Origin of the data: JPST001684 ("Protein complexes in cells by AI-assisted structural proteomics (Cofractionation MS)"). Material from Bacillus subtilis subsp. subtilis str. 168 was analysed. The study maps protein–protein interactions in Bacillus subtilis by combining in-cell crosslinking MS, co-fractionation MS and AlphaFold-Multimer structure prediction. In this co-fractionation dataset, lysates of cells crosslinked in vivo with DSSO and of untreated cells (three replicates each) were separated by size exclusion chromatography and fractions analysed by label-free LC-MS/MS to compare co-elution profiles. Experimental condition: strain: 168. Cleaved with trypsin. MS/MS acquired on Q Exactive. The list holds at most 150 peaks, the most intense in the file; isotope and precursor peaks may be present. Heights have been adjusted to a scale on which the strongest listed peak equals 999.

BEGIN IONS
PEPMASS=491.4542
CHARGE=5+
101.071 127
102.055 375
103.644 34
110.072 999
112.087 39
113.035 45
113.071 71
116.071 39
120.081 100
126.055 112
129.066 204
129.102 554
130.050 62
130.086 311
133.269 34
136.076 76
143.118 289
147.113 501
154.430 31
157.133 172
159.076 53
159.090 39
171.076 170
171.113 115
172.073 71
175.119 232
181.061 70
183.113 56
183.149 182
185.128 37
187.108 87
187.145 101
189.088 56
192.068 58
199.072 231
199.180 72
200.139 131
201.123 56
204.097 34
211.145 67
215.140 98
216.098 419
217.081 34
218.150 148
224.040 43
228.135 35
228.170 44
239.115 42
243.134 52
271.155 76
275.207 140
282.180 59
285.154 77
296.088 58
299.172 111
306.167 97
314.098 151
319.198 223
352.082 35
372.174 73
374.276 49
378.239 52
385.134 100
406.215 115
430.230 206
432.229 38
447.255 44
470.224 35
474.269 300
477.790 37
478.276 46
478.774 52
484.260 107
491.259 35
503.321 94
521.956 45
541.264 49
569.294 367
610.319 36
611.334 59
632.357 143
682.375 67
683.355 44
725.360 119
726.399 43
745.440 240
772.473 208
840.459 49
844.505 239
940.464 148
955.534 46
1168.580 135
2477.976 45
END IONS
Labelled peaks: 147.113 = y1, 218.150 = y2, 319.198 = y3, 447.255 = y4, 432.229 = b3, 569.294 = b4, 285.154 = b4²⁺, 682.375 = b5, 228.135 = b5³⁺, 406.215 = b6²⁺, 940.464 = b7, 1168.580 = b9, 129.102 = y1-H2O, 130.086 = y1-NH3, 200.139 = y2-H2O, 201.123 = y2-NH3, 430.230 = y4-NH3, 683.355 = b11-NH3²⁺, 372.174 = int. IEE, 101.071 = imm(Q), 102.055 = imm(E), 110.072 = imm(H), 112.087 = imm(R-NH3), 120.081 = imm(F)
Matches:
  RQFHIEEIDLTHLTGSEQTAK (99%)
Elemental formula: C106H169N31O36; Error: -0.0 ppm; Cleavages seen: 10 of 20; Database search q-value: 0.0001; Source protein: Surfactin synthase subunit 3 (srfAC, Q08787); Taxon: Bacillus subtilis